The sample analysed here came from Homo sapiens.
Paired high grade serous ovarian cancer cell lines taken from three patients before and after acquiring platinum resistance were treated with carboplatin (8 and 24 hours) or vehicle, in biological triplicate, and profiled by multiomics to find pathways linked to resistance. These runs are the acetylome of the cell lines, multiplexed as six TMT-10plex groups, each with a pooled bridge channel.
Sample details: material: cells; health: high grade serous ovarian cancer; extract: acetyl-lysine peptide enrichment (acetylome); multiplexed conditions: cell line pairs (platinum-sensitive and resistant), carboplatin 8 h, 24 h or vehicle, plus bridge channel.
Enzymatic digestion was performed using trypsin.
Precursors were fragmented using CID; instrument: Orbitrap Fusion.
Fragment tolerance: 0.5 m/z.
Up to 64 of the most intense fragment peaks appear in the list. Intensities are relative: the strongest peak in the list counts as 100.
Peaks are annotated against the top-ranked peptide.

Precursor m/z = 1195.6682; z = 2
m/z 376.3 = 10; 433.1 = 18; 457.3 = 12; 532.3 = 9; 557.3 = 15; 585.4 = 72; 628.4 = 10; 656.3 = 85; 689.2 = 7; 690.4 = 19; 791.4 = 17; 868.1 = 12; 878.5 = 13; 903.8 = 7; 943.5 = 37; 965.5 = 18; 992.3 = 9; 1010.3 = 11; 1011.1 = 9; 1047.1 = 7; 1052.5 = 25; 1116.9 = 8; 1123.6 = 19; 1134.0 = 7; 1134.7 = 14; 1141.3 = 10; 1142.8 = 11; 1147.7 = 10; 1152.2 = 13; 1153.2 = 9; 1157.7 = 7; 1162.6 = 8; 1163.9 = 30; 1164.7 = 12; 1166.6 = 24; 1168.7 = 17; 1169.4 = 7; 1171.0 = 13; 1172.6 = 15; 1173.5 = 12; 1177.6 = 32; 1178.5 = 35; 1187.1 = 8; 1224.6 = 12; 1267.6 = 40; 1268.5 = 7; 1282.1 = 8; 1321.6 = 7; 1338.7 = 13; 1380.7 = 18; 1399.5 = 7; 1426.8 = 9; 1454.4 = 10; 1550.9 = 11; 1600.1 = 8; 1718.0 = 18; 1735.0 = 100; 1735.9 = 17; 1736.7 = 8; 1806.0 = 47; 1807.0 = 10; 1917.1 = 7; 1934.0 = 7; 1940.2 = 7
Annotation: {"y1": 376.3, "y2": 433.1, "b2": 457.3, "y3": 532.3, "a3": 557.3, "b3": 585.4, "a4": 628.4, "b4": 656.3, "y5": 690.4, "y6": 791.4, "y15^2": 868.1, "y7": 878.5, "y16^2": 903.8, "y8": 965.5, "y9": 1052.5, "b8": 1123.6, "y10": 1166.6, "b9": 1224.6, "y11": 1267.6, "y11 iso1": 1268.5, "b10-17": 1321.6, "b10": 1338.7, "y12": 1380.7, "y13": 1550.9, "y15-17": 1718.0, "y15": 1735.0, "y15 iso1": 1735.9, "y16": 1806.0, "y16 iso1": 1807.0, "y17-17": 1917.1, "y17": 1934.0}
Candidates:
#1 [TMT6plex]-NLQAPSK[Acetyl]LTNSSSTGTVGK[TMT6plex] | 99%
Calculated monoisotopic mass: 2389.3218 Da | Precursor mass error: -0.0 ppm | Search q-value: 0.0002 | Protein: Ubinuclein-2 (UBN2, Q6ZU65) | Species: Homo sapiens